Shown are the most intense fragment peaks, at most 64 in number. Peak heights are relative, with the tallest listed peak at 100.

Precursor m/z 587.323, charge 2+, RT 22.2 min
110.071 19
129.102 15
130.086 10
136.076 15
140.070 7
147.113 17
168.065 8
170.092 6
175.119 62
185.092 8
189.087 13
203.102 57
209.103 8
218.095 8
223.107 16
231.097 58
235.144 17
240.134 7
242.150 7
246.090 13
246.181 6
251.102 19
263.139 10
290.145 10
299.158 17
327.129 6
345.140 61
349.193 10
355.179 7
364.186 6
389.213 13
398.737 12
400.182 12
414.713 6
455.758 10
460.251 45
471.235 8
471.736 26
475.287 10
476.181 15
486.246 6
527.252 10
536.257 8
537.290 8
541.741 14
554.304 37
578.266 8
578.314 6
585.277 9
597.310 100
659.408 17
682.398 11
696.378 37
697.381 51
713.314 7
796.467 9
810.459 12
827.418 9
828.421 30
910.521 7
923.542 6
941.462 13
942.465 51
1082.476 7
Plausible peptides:
* SYLQKPNPAR [90%]
* VYNHAIAGTVK isolated at M+1 [10%]
The evidence is split between these peptides.
Mods: none
Elemental formula: C52H84N16O15
Backbone bonds with an ion: 5 of 9
Protein match: Actin-related protein-Arp4p/Act3p (A0A0F7SEI6)
Position in protein: 227-236
Organism: Phaffia rhodozyma
Stretches of unproven order: S1-Y2, P6-A9
Identified fragments (top candidate): 175.119 [y1], 554.304 [y5], 251.102 [b2], 223.107 [a2], 136.076 [Y immonium], 810.459 [y7], 682.398 [y6], 364.186 [b3], 578.314 [parent-18(2+)], 923.542 [y8]
Apparently also in the isolation window: TENMVHAVDR, charge 2, m/z 586.28; its peaks: 231.097 [b2], 290.145 [y2], 345.140 [b3], 389.213 [y3], 460.251 [y4], 476.181 [b4], 597.310 [y5], 696.378 [y6], 827.418 [y7], 941.462 [y8]

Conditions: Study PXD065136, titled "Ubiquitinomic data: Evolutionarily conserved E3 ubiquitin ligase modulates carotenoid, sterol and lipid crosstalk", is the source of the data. Species of origin: Phaffia rhodozyma. Experimental condition: strain: CBS 6938; material: cells; time: 12 h culture; extract: K-ε-GG ubiquitin remnant peptide enrichment. Digestion was done with trypsin. The instrument in this experiment was Q Exactive HF-X; ions were fragmented by HCD.